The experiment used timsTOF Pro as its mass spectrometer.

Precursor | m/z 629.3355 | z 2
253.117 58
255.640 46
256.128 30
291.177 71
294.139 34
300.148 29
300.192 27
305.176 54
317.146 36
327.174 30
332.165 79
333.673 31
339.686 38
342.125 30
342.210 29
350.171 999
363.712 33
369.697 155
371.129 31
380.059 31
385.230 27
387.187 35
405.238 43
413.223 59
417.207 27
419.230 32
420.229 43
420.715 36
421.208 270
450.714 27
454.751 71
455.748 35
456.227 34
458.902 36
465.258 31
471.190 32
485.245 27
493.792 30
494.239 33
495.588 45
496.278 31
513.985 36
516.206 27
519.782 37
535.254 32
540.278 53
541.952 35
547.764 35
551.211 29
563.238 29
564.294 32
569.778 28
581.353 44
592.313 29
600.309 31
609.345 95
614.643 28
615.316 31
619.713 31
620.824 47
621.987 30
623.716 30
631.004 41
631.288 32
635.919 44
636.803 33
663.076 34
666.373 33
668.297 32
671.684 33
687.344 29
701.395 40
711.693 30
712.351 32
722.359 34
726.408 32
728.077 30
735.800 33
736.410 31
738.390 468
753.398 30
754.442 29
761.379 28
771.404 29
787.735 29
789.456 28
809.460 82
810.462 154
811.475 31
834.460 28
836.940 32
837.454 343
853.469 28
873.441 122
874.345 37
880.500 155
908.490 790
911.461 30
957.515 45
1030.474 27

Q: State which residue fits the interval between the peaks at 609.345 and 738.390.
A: The spacing comes out at 129.045. That corresponds to glutamate (E), residue mass 129.043.

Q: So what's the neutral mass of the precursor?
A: Computed: 1256.656 Da. Method: (m/z − 1.00728) × 2.

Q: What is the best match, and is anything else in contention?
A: RAGQPVEVAPSF
Confidence in the match: near certain, 99%

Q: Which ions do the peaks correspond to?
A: 253.117 y2, 256.128 int APS, 305.176 b6²⁺, 350.171 y3, 369.697 b7²⁺, 385.230 a4, 413.223 b4, 419.230 b8²⁺, 421.208 y4, 454.751 b9²⁺, 496.278 int PVEVA, 581.353 a6, 592.313 b6-NH3, 609.345 b6, 620.824 precursor-NH3²⁺, 738.390 b7, 809.460 a8, 837.454 b8, 880.500 a9, 908.490 b9

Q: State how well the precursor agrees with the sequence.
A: Calc. m/z 629.3329, error +4.1 ppm.